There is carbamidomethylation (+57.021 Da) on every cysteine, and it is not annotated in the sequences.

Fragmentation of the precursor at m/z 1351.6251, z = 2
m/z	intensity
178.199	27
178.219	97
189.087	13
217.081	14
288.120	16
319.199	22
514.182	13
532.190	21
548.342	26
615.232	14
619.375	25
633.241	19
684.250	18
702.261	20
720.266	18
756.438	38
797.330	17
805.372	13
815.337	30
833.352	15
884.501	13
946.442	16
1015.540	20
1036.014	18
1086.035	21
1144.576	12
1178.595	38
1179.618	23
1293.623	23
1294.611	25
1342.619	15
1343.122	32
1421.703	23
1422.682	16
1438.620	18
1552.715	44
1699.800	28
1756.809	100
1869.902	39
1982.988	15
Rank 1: SEAEDTSLLGFMQDYMQHATKTAK
Confidence in the match: confident, 99%
Modified residues: none; Theoretical neutral mass: 2701.2364 Da; Cleavages seen: 18 of 23; Termini: one end was not made by the enzyme; Residues the ladder does not order: S1-E2, E4-D5, T20-K21, T22-K24
Assignments: 189.087: a2, 217.081: b2, 288.120: b3, 319.199: y3, 514.182: b5-H2O, 532.190: b5, 548.342: y5, 615.232: b6-H2O, 619.375: y6, 633.241: b6, 702.261: b7-H2O, 720.266: b7, 756.438: y7, 815.337: b8-H2O, 833.352: b8, 884.501: y8, 946.442: b9, 1015.540: y9, 1086.035: y19(2+), 1178.595: y10, 1293.623: y11, 1342.619: prec-H2O(2+), 1343.122: prec-NH3(2+), 1421.703: y12, 1552.715: y13, 1699.800: y14, 1756.809: y15, 1869.902: y16, 1982.988: y17

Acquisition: Organism of origin: Macaca mulatta. Sample details: material: depleted plasma; health: cortical injury of primary motor cortex; time: 14 days after injury (before second infusion). Digestion enzyme: trypsin. The measurements used Orbitrap Fusion Lumos as the mass spectrometer and HCD for fragmentation.